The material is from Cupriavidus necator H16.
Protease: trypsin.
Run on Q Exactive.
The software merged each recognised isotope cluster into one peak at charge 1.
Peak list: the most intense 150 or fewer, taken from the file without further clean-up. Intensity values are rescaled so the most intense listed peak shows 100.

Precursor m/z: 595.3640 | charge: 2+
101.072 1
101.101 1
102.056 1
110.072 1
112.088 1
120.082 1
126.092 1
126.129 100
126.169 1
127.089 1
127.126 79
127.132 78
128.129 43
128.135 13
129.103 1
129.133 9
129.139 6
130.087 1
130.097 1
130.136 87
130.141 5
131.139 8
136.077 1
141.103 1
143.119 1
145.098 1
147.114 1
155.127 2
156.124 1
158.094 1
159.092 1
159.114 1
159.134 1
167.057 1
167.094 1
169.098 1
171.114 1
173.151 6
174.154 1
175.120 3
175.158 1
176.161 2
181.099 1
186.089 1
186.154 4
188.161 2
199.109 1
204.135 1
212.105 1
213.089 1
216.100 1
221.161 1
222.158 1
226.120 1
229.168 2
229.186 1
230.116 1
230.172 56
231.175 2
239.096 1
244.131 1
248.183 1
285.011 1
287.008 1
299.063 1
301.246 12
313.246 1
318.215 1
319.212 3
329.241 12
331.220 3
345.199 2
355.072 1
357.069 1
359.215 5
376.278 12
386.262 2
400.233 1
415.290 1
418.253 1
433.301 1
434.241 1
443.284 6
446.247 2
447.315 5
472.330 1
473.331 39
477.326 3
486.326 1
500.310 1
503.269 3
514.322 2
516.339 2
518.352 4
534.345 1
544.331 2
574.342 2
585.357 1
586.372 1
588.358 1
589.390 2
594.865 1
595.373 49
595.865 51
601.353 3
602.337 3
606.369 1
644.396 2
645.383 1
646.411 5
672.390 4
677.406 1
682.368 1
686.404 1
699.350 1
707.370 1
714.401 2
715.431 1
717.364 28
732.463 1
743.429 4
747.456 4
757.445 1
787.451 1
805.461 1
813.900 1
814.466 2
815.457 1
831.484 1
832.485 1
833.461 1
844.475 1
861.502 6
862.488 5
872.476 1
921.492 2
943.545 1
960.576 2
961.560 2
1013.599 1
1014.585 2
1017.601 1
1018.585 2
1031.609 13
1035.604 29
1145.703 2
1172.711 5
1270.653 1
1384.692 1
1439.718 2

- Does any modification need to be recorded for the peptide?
  Yes. Mods: a TMT 6/10/11-plex tag on the N-terminus and a TMT 6/10/11-plex tag on K8.

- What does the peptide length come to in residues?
  Peptide length = 8 residues.

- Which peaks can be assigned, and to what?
  376.278 is y1; 447.315 is y2; 518.352 is y3; 589.390 is y4; 646.411 is y5; 747.456 is y6; 861.502 is y7; 329.241 is b1; 443.284 is b2; 544.331 is b3; 601.353 is b4; 672.390 is b5; 743.429 is b6; 814.466 is b7; 844.475 is y7-NH3; 301.246 is a1; 415.290 is a2; 516.339 is a3; 644.396 is a5; 715.431 is a6; 586.372 is parent-H2O++; 595.373 is parent++; 212.105 is TGA-H2O internal; 230.116 is TGA internal; 230.172 is whole tag; 126.129 is reporter ion; 127.126 is reporter ion; 127.132 is reporter ion; 128.129 is reporter ion; 128.135 is reporter ion; 129.133 is reporter ion; 129.139 is reporter ion; 130.136 is reporter ion; 130.141 is reporter ion; 131.139 is reporter ion; 231.175 is whole tag 13C

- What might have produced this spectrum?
  [TMT6plex]-VNTGAAAK[TMT6plex] (prob. 0.90)

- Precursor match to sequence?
  Calculated m/z: 595.3689; error: -8.2 ppm.

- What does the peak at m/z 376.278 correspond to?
  m/z 376.278 is due to y1, that is, the last residue (K), charge 1+.

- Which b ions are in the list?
  b1, b2, b3, b4, b5, b6 and b7.

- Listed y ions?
  y1, y2, y3, y4, y5, y6 and y7.